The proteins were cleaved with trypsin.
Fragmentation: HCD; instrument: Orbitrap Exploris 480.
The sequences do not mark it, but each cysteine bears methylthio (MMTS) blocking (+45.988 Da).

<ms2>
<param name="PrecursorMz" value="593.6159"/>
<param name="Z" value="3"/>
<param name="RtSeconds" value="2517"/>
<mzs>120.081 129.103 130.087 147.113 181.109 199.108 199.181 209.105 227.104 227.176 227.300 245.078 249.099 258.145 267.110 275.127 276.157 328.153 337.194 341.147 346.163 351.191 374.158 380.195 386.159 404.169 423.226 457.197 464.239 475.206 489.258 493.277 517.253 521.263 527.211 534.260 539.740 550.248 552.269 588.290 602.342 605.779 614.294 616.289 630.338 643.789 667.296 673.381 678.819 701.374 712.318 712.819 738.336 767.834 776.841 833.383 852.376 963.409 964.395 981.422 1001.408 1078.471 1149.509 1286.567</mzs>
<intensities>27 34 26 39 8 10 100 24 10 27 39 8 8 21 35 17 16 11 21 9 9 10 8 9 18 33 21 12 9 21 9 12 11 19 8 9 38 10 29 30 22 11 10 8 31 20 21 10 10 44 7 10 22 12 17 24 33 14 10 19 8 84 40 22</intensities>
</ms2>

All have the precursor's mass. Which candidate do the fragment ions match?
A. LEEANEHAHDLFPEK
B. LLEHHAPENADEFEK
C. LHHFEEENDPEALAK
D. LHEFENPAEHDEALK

(B)
Looking at matched b and y ions, we get 3 for A, 25 for B, 2 for C and 3 for D.

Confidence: 0.99
Peaks accounted for: imm. F 120.081, y1-H2O 129.103, y1-NH3 130.087, y1 147.113, internal HA-CO 181.109, internal PE-CO 199.108, a2 199.181, internal HA 209.105, internal PE 227.104, b2 227.176, internal DE 245.078, internal EH-H2O 249.099, y2-H2O 258.145, internal EH 267.110, internal HH 275.127, y2 276.157, internal PEN 341.147, internal HHA 346.163, b6++ 351.191, internal LEH 380.195, internal EHH-H2O 386.159, internal EHH 404.169, y3 423.226, b8++ 464.239, internal EHHA 475.206, b4 493.277, internal LEHH 517.253, b9++ 521.263, internal PENAD 527.211, y4-H2O 534.260, y9++ 539.740, y4 552.269, a5 602.342, b11-NH3++ 605.779, b11++ 614.294, b5 630.338, y11++ 643.789, y5 667.296, a6 673.381, b12++ 678.819, b6 701.374, y12++ 712.318, y12++ iso1 712.819, y6 738.336, y13-H2O++ 767.834, y13++ 776.841, y14++ 833.383, y7 852.376, y8-H2O 963.409, y8-NH3 964.395, y8 981.422, y9 1078.471, y10 1149.509, y11 1286.567